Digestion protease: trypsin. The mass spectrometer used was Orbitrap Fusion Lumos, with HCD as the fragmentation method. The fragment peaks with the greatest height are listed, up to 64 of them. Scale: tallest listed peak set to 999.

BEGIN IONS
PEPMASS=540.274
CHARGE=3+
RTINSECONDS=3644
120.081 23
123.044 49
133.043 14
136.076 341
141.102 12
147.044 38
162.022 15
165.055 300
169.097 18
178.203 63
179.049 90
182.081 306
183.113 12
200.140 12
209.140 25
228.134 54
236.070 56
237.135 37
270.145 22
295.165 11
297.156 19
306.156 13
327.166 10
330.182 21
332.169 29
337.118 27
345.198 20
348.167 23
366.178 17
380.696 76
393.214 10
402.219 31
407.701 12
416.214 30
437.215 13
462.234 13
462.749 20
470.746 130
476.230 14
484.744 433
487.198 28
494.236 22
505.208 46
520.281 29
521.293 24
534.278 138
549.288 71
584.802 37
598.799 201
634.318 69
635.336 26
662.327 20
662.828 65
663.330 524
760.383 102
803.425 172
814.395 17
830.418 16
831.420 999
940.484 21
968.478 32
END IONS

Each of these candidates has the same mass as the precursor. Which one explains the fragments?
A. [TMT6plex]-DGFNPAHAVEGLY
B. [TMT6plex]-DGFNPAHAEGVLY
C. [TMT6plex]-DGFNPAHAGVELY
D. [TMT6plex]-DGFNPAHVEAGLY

Option D. For the b and y ions, the match counts are 12 for A, 11 for B, 11 for C and 14 for D.

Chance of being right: 99%
Assigned peaks: b6+ = 831.420 | b4+ = 663.330 | b7++ = 484.744 | Y immonium = 136.076 | y1+ = 182.081 | b9++ = 598.799 | a6+ = 803.425 | b8++ = 534.278 | b5+ = 760.383 | b3+ = 549.288 | b10++ = 634.318 | b11++ = 662.828 | internal-HV = 237.135 | b7+ = 968.478 | b2+ = 402.219 | a4+ = 635.336 | internal-HV-CO = 209.140 | a3+ = 521.293 | internal-HVE-H2O = 348.167 | F immonium = 120.081 | a7+ = 940.484 | b1+ = 345.198 | internal-PA = 169.097 | internal-HVE = 366.178 | b6-NH3+ = 814.395 | b7-NH3++ = 476.230 | internal-AHVE = 437.215 | internal-PAH = 306.156 | internal-PA-CO = 141.102 | y2+ = 295.165